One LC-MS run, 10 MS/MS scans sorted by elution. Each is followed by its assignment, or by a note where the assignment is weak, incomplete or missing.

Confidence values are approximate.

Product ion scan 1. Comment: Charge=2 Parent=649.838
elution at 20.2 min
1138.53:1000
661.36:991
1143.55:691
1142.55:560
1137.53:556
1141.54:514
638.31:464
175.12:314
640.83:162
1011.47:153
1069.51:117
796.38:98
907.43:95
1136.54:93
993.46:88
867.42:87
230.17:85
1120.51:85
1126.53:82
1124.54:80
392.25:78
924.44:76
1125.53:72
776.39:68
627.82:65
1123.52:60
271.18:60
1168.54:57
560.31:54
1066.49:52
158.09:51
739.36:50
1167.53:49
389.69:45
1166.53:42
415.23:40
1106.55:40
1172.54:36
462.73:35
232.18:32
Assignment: [TMTpro]-SMDTGAGSIR - 99%
Matched intensity: 40%
Source protein: ATPase inhibitor, mitochondrial (Atp5if1, O35143)
Annotation: 158.09 y1-NH3, 175.12 y1, 271.18 y2-NH3, 392.25 b1, 415.23 y4-NH3, 560.31 y6, 638.31 b3, 640.83 p-H2O++, 661.36 y7, 739.36 b4, 776.39 y8, 796.38 b5, 867.42 b6, 907.43 y9, 924.44 b7, 993.46 b8-H2O, 1011.47 b8, 1106.55 b9-H2O

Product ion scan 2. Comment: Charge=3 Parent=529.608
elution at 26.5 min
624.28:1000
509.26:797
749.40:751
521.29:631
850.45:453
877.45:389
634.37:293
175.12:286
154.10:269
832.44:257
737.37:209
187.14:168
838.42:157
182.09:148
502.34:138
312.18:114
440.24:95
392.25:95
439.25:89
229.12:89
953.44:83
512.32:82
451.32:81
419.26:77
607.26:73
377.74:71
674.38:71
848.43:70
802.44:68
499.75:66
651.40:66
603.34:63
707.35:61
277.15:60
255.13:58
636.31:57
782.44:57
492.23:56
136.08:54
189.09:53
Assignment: [TMTpro]-SELDTIDS[Dehydrated]QHR - 90%
Matched intensity: 71%
Annotation: 175.12 y1, 229.12 int. LD, 255.13 y4++, 312.18 y2, 392.25 b1, 440.24 y3, 492.23 y4-NH3, 509.26 y4, 521.29 b2, 607.26 y5-NH3, 624.28 y5, 634.37 b3, 737.37 y6, 749.40 b4, 832.44 b5-H2O, 838.42 y7, 850.45 b5, 953.44 y8

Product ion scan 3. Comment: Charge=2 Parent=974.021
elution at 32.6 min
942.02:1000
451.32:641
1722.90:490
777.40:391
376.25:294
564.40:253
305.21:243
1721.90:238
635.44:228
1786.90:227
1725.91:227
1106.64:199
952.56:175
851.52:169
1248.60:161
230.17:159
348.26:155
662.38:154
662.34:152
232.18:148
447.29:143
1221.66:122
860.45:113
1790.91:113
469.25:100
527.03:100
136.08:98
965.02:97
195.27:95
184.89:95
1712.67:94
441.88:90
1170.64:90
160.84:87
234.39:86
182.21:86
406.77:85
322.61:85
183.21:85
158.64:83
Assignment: [TMTpro]-AANTDM[Oxidation]ATSEALK[TMTpro] - 99%
Matched intensity: 60%
Source protein: Dynamin-1-like protein (Dnm1l, Q8K1M6)
Annotation: 305.21 tag ion, 348.26 a1, 376.25 b1, 447.29 b2, 451.32 y1, 564.40 y2, 635.44 y3, 662.38 b4, 777.40 b5, 851.52 y5, 860.45 b6-CH4SO, 942.02 p-CH4SO++, 952.56 y6, 965.02 p-H2O++, 1106.64 y8-CH4SO, 1170.64 y8, 1221.66 y9-CH4SO, 1248.60 b10-CH4SO

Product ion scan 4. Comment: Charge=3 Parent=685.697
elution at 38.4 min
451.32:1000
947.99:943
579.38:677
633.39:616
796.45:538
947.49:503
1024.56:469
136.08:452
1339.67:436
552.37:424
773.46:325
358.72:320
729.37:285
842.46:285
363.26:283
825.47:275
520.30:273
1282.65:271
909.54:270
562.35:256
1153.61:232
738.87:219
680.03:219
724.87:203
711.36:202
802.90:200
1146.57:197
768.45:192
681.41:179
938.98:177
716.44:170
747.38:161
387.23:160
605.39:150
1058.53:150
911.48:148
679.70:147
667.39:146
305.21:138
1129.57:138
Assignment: [TMTpro]-SYSSISEATGSETK[TMTpro] - 99%
Matched intensity: 31%
Source protein: Platelet-activating factor acetylhydrolase IB subunit beta (Pafah1b1, P63005)
Annotation: 136.08 Y immonium, 305.21 tag ion, 451.32 y1, 552.37 y2, 681.41 y3, 711.36 b4-H2O, 729.37 b4, 768.45 y4, 825.47 y5, 842.46 b5, 911.48 b6-H2O, 1058.53 b7, 1129.57 b8

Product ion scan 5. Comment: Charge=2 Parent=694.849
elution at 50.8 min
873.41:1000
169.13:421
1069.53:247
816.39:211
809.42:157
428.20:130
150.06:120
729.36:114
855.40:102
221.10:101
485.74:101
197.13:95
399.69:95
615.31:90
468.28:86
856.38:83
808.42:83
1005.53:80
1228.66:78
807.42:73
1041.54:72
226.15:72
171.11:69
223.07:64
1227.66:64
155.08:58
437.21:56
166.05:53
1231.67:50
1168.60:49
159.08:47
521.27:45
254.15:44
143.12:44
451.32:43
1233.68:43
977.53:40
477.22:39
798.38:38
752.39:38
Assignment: [TMTpro]-YM[Oxidation]NSGPVVAM - 99%
Matched intensity: 74%
Annotation: 143.12 int. VA-CO, 150.06 y1, 155.08 int. GP, 169.13 int. PV-CO, 171.11 int. VA, 197.13 int. PV, 221.10 y2, 254.15 int. GPV, 468.28 b1, 615.31 b2, 729.36 b3, 752.39 b4-CH4SO, 798.38 b4-H2O, 809.42 b5-CH4SO, 816.39 b4, 855.40 b5-H2O, 856.38 b5-NH3, 873.41 b5, 1005.53 b7-CH4SO, 1041.54 a7, 1069.53 b7, 1168.60 b8

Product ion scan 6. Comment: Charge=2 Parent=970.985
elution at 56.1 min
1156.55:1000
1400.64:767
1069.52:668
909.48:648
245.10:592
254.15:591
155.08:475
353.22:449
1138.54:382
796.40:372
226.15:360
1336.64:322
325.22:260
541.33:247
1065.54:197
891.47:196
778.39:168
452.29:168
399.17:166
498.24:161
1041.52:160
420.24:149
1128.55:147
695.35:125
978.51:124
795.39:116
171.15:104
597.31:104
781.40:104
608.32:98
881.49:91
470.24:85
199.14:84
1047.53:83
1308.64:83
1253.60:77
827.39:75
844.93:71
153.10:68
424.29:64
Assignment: [TMTpro]-DTSSTLC[Carbamidomethyl]SPM[Oxidation]PGVVVA - 98%
Matched intensity: 83%
Source protein: Propionyl-CoA carboxylase alpha chain, mitochondrial (Pcca, Q91ZA3)
Annotation: 155.08 int. PG, 171.15 int. VV-CO, 199.14 int. VV, 245.10 int. PM[Oxidation], 254.15 int. PGV, 353.22 int. PGVV, 399.17 int. PM[Oxidation]PG, 420.24 b1, 452.29 int. PGVVV, 498.24 int. PM[Oxidation]PGV, 541.33 y6, 597.31 int. PM[Oxidation]PGVV, 608.32 b3, 695.35 b4, 778.39 b5-H2O, 796.40 b5, 881.49 a6, 891.47 b6-H2O, 909.48 b6, 1041.52 a7, 1069.52 b7, 1128.55 a8, 1138.54 b8-H2O, 1156.55 b8, 1253.60 b9, 1336.64 b10-CH4SO, 1400.64 b10

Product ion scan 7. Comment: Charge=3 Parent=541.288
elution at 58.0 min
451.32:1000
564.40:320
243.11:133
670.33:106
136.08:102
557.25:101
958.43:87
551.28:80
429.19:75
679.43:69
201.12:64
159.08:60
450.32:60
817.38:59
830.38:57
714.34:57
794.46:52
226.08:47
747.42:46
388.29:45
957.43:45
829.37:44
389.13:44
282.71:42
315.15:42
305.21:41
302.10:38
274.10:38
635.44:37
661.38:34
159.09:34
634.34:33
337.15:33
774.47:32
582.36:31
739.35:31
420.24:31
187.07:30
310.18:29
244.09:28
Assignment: NQWQLSADDLK[TMTpro] - 99%
Matched intensity: 71%
Source protein: 2',3'-cyclic-nucleotide 3'-phosphodiesterase (Cnp, P16330)
Annotation: 159.08 int. SA, 159.09 W immonium, 187.07 int. AD, 201.12 int. LS, 226.08 b2-NH3, 243.11 b2, 274.10 int. SAD, 282.71 y2++, 302.10 int. ADD, 305.21 tag ion, 315.15 int. QW, 389.13 int. SADD, 429.19 b3, 451.32 y1, 557.25 b4, 564.40 y2, 670.33 b5, 679.43 y3, 739.35 b6-H2O, 794.46 y4

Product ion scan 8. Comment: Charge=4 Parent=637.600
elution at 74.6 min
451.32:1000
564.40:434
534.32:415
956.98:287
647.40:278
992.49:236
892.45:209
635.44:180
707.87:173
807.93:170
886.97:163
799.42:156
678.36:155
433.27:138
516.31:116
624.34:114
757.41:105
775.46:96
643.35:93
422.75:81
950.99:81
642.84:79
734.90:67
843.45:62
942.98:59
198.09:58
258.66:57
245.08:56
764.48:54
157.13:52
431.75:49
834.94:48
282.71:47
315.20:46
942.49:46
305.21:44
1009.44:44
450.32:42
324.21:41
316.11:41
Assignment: [TMTpro]-QTLQSATVEAIEADEAIK[TMTpro] with a sodium ion in place of a proton (+21.982 Da); the site is not settled - 90%
Source protein: Protein phosphatase 3 catalytic subunit alpha (Ppp3ca, P63328)
Annotation: 245.08 int. DE, 282.71 y2++, 305.21 tag ion, 316.11 int. EAD, 433.27 b1, 451.32 y1, 516.31 b2-H2O, 534.32 b2, 564.40 y2, 635.44 y3, 647.40 b3, 707.87 y10++, 757.41 y11++, 764.48 y4, 775.46 b4, 799.42 y12-NH3++, 807.93 y12++, 834.94 y13-NH3++, 843.45 y13++, 886.97 y14++, 942.49 y15-NH3++, 942.98 y15-NH3++ iso1, 950.99 y15++

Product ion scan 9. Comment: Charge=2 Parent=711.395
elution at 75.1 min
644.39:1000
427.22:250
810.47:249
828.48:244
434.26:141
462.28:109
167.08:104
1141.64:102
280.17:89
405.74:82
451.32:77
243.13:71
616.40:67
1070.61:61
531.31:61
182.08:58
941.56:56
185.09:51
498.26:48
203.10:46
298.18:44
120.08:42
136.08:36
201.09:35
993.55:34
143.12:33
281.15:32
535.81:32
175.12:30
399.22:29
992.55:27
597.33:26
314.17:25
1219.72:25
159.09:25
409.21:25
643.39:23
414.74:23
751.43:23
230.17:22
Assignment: [TMTpro]-EPLPSLEAVY - 99%
Matched intensity: 80%
Source protein: Syntaxin-binding protein 1 (Stxbp1, O08599)
Annotation: 136.08 Y immonium, 167.08 int. PS-H2O, 182.08 y1, 185.09 int. PS, 201.09 int. EA, 243.13 int. LE, 280.17 int. LPS-H2O, 281.15 y2, 298.18 int. LPS, 314.17 int. LEA, 427.22 int. PSLE, 434.26 b1, 498.26 int. PSLEA, 531.31 b2, 597.33 int. PSLEAV, 616.40 a3, 644.39 b3, 810.47 b5-H2O, 828.48 b5, 941.56 b6, 1070.61 b7, 1141.64 b8

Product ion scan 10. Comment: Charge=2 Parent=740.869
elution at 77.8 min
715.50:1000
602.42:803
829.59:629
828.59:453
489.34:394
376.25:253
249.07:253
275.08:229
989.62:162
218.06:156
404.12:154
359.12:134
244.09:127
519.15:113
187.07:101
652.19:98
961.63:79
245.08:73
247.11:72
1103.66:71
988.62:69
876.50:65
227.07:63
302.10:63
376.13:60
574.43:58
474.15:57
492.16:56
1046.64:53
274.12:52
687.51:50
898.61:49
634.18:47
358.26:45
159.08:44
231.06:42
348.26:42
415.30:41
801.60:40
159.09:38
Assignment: [TMTpro]-SIELEWDGPM - 45%
Annotation: 159.09 W immonium, 247.11 y2, 876.50 b5

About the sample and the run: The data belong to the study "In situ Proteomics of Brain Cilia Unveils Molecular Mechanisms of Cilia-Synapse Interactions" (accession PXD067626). Organism: Mus musculus. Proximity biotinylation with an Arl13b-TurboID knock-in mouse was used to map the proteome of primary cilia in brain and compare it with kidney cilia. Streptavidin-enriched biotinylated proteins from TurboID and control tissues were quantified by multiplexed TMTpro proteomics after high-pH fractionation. Streptavidin bead enrichment of biotinylated proteins, on-bead trypsin digestion, TMTpro labelling, pooling, high-pH reversed-phase fractionation (6 or 12 fractions); nanoLC on Accucore C18 with FAIMS on Orbitrap Exploris 480 or Ascend, HCD MS2. Recorded for this sample: extract: streptavidin-enriched biotinylated proteins; fraction: fraction 4. Digest: trypsin. Acquired with HCD fragmentation.